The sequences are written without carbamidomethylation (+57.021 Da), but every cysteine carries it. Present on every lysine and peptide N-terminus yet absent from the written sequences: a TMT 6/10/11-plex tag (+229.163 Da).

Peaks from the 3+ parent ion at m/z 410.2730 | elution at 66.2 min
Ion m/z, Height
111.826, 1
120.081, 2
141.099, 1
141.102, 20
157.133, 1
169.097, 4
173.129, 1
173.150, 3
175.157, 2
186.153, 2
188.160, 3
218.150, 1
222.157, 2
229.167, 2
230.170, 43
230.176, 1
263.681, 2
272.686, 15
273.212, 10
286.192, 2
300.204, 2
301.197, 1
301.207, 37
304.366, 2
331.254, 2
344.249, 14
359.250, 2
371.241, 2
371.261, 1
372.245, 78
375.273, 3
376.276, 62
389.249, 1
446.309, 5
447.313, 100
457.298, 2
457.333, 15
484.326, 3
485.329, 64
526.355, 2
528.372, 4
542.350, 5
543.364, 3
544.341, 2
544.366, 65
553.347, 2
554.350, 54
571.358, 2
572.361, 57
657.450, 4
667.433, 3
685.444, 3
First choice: AALSLPAK
Match confidence: very high, 99%
Mods: only the fixed ones; Formula: C51[13C]8H103N11[15N]2O14; Share of listed intensity explained: 91%; Backbone bonds with an ion: 7 of 7; Source protein: Nucleolar and coiled-body phosphoprotein 1 (NOLC1, Q14978); Organism: Homo sapiens
Fragment annotation: [(141.102, "int(PA-CO)"), (169.097, "int(PA)"), (230.170, "tag ion"), (272.686, "y3 2+"), (273.212, "a1"), (301.207, "b1"), (344.249, "a2"), (359.250, "y1-NH3"), (372.245, "b2"), (376.276, "y1"), (447.313, "y2"), (457.333, "a3"), (485.329, "b3"), (526.355, "y3-H2O"), (544.366, "y3"), (554.350, "b4-H2O"), (572.361, "b4"), (657.450, "y4"), (667.433, "b5-H2O"), (685.444, "b5")]

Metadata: Sample origin: Homo sapiens. Recorded for this sample: run type: fraction series; material: cells; fraction: 7. Digestion protease: trypsin. The instrument in this experiment was Q Exactive HF; ions were fragmented by HCD.